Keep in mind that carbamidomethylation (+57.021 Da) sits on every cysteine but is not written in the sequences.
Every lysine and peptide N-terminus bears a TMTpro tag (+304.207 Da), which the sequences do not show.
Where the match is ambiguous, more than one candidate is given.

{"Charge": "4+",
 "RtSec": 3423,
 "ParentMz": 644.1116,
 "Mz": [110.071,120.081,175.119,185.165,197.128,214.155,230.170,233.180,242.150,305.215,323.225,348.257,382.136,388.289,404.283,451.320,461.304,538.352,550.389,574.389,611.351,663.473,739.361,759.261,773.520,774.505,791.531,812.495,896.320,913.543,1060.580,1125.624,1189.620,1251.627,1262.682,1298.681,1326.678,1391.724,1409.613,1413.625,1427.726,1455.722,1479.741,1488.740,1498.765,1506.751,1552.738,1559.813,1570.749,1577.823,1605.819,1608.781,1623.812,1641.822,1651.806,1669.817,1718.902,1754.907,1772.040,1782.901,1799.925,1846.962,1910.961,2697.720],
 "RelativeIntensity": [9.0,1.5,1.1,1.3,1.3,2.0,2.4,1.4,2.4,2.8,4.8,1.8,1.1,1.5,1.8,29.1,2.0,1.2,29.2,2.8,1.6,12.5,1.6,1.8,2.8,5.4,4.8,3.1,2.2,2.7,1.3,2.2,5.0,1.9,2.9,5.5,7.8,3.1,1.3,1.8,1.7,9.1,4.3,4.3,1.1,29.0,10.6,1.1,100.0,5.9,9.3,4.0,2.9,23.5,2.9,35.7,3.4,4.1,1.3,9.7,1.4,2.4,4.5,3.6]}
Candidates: {"VGLTHTM(ox)EHEDVIQIVK": "99%"}
Modifications: oxidation on M7 | Formula: C101[13C]14H191N25[15N]4O34S | Theoretical neutral mass: 2572.4180 Da | Intensity explained: 87% | Backbone bonds with an ion: 15 of 16
Fragment ions:
m/z 1570.749: b11
m/z 1669.817: b12
m/z 550.389: y2
m/z 451.320: y1
m/z 1506.751: b11-CH4SO
m/z 1641.822: a12
m/z 663.473: y3
m/z 1552.738: b11-H2O
m/z 1782.901: b13
m/z 1605.819: b12-CH4SO
m/z 1455.722: b10
m/z 110.071: immonium H
m/z 1326.678: b9
m/z 1298.681: a9
m/z 774.505: y4-NH3
m/z 1189.620: b8
m/z 791.531: y4
m/z 1910.961: b14
m/z 1754.907: a13
m/z 1718.902: b13-CH4SO
m/z 1391.724: b10-CH4SO
m/z 812.495: b5
m/z 1651.806: b12-H2O
m/z 1262.682: b9-CH4SO
m/z 773.520: y4-H2O
m/z 574.389: b3
m/z 305.215: cleaved tag
m/z 913.543: b6
m/z 1846.962: b14-CH4SO
m/z 242.150: int. IQ
m/z 1125.624: b8-CH4SO
m/z 461.304: b2
m/z 214.155: int. IQ-CO
m/z 404.283: b1
m/z 1427.726: a10
m/z 1060.580: b7
m/z 382.136: int. HED

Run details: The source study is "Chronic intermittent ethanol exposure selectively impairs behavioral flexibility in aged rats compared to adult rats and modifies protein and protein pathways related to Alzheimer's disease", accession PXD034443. Species of origin: Rattus norvegicus. Recorded for this sample: material: hippocampus; time: aged (70 weeks old at start); tmt mix: ethanol gavage and water gavage rats; fraction: 1. The protein sample was treated with trypsin for digestion. Source instrument: Q Exactive HF.